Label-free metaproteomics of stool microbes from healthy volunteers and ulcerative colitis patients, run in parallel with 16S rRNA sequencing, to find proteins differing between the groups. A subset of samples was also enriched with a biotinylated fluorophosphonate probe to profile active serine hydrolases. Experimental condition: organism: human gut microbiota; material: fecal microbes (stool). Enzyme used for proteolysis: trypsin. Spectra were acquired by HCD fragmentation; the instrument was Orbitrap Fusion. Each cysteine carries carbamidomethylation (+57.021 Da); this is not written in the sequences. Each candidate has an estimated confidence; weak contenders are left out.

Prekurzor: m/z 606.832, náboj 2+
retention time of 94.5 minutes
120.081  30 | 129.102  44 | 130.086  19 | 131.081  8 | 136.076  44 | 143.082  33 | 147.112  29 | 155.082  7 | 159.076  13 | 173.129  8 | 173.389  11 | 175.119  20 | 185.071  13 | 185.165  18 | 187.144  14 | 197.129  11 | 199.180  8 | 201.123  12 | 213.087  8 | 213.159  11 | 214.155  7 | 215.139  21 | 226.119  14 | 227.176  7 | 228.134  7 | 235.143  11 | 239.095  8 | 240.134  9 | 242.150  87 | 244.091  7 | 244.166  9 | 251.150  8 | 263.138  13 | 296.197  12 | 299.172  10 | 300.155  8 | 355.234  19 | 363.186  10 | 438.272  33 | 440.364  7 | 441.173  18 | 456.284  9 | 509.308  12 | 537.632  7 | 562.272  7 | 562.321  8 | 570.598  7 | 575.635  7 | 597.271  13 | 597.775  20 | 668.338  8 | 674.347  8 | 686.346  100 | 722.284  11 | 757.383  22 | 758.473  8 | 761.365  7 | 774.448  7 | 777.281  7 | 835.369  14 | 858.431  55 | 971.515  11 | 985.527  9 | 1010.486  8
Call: (carb)-VVITAPGGNDVK (confidence 0.90)
Formula: C52H89N15O18
Theoretical neutral mass: 1211.6510 Da
Share of listed intensity explained: 57%
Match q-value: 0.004
Observed mass: 1211.649 Da
Residues whose order the peaks leave open: P6-V11
Marked peaks:
y1-H2O 129.10
y1-NH3 130.09
b1 143.08
y1 147.11
PG internal 155.08
VI-CO internal 185.17
IT-CO internal 187.14
IT-H2O internal 197.13
VI internal 213.16
a2 214.16
IT internal 215.14
APG internal 226.12
b2 242.15
b3 355.23
b4-H2O 438.27
PGGND internal 441.17
b4 456.28
b5-H2O 509.31
y7-H2O 668.34
y7 686.35
y8 757.38
y9 858.43
y10 971.52